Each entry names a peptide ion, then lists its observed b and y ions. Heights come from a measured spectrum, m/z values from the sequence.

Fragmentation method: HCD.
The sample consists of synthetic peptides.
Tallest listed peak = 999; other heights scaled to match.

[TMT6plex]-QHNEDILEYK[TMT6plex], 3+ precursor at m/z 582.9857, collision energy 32
248.147,20 [b2^2+] 305.169,110 [b3^2+] 358.229,30 [b1] 369.690,120 [b4^2+] 376.276,140 [y1] 427.204,999 [b5^2+]
483.746,170 [b6^2+] 495.288,80 [b2] 539.339,300 [y2] 604.809,20 [b8^2+] 609.331,20 [b3] 668.382,300 [y3]
738.373,10 [b4] 781.466,200 [y4] 853.400,150 [b5] 894.550,30 [y5] 966.484,50 [b6] 1009.577,20 [y6]

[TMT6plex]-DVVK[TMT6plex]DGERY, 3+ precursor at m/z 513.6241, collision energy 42
182.081,90 [y1] 338.182,230 [y2] 345.197,539 [b1] 444.266,490 [b2] 450.800,230 [b4^2+] 498.769,30 [y6^2+]
508.313,899 [b5^2+] 524.246,999 [y4] 536.824,290 [b6^2+] 543.334,320 [b3] 548.303,40 [y7^2+] 597.838,230 [y8^2+]
601.345,380 [b7^2+] 639.273,80 [y5] 996.531,30 [y6] 1095.600,30 [y7]

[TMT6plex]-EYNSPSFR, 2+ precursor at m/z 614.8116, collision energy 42
175.119,999 [y1] 322.187,90 [y2] 359.213,609 [b1] 409.219,40 [y3] 506.272,330 [y4] 522.276,340 [b2]
593.304,400 [y5] 636.319,569 [b3] 707.347,110 [y6] 723.351,569 [b4] 820.404,20 [b5] 870.410,320 [y7]
907.436,180 [b6]

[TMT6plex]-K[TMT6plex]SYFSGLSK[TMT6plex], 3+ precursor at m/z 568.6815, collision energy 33
294.218,190 [b1^2+] 337.734,250 [b2^2+] 376.276,270 [y1] 419.265,999 [b3^2+] 463.308,899 [y2] 492.800,839 [b4^2+]
536.316,819 [b5^2+] 564.826,899 [b6^2+] 576.392,240 [y3] 587.428,80 [b1] 621.368,549 [b7^2+] 633.413,579 [y4]
664.884,300 [b8^2+] 720.445,799 [y5] 867.514,430 [y6] 984.592,50 [b4] 1030.577,70 [y7] 1117.609,120 [y8]

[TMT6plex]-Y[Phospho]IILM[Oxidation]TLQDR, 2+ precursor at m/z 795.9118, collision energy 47
175.119,979 [y1] 290.146,110 [y2] 418.204,70 [y3] 473.200,999 [b1] 531.289,340 [y4] 586.284,619 [b2]
632.336,100 [y5] 699.368,549 [b3] 812.452,170 [b4]

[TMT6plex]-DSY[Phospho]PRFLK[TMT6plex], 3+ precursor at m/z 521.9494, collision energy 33
245.184,40 [y2^2+] 318.718,70 [y3^2+] 345.197,999 [b1] 376.276,859 [y1] 396.768,20 [y4^2+] 432.229,170 [b2]
445.295,280 [y5^2+] 464.710,749 [b5^2+] 489.360,739 [y2] 538.244,240 [b6^2+] 566.810,40 [y6^2+] 594.786,180 [b7^2+]
610.326,749 [y7^2+] 636.428,420 [y3] 675.259,250 [b3]

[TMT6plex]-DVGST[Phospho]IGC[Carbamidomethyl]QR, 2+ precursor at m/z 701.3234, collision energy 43
175.119,889 [y1] 303.178,120 [y2] 345.197,999 [b1] 444.266,260 [b2] 463.208,40 [y3] 501.287,330 [b3]
520.230,190 [y4] 588.319,110 [b4] 633.314,280 [y5]

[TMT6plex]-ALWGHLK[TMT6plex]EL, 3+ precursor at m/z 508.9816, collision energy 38
301.207,130 [b1] 397.729,490 [b5^2+] 414.291,290 [b2] 434.776,110 [y5^2+] 454.271,70 [b6^2+] 463.287,20 [y6^2+]
600.371,260 [b3] 618.402,490 [y3] 657.392,999 [b4] 731.486,410 [y4] 794.451,110 [b5] 868.545,40 [y5]
907.535,20 [b6] 925.567,50 [y6]

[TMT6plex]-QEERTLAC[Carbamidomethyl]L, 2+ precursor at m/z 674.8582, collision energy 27
132.102,20 [y1] 292.133,509 [y2] 358.229,240 [b1] 363.170,160 [y3] 386.711,120 [b4^2+] 437.235,180 [b5^2+]
476.254,120 [y4] 487.271,579 [b2] 493.777,230 [b6^2+] 529.296,280 [b7^2+] 577.301,40 [y5] 609.311,999 [b8^2+]
616.314,200 [b3] 733.403,210 [y6] 772.415,50 [b4] 862.445,430 [y7] 991.488,190 [y8] 1057.584,100 [b7]

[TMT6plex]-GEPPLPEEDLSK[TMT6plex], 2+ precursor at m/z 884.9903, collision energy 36
287.192,150 [b1] 376.276,160 [y1] 416.234,999 [b2] 463.308,170 [y2] 513.287,200 [b3] 523.782,80 [y7^2+]
576.392,330 [y3] 580.324,20 [y8^2+] 610.340,50 [b4] 628.850,20 [y9^2+] 677.377,669 [y10^2+] 691.419,90 [y4]
723.424,290 [b5] 820.477,100 [b6] 949.504,70 [y6] 1046.557,629 [y7] 1078.562,20 [b8] 1159.641,60 [y8]
1193.589,110 [b9] 1256.694,140 [y9] 1306.673,20 [b10] 1353.746,480 [y10] 1393.705,20 [b11] 1482.789,10 [y11]